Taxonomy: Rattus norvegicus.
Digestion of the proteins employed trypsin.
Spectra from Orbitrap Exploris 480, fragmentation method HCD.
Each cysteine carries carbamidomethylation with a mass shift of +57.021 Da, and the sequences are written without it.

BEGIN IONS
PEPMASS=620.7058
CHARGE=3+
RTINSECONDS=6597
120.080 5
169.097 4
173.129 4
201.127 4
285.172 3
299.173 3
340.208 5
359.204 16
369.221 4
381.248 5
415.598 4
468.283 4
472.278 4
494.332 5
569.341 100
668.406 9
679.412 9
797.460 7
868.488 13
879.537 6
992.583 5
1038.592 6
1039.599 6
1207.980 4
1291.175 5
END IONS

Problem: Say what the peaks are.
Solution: 359.204 [y3 +PSR], 569.341 [y5 +PI], 285.172 [y5^2], 668.406 [y6 +V], 797.460 [y7 +E], 868.488 [y8 +A], 1038.592 [y10 +GL], 201.127 [b2 +LS], 468.283 [b5 +PAV], 879.537 [b9], 173.129 [a2], 169.097 [PA internal], 299.173 [LQG internal], 381.248 [PAVL internal], 494.332 [PAVLL internal], 1039.599 [y10 13C]

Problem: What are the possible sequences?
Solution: LSPAVLLQGLAEVPIPSR
Match confidence: 0.99
Could also be: none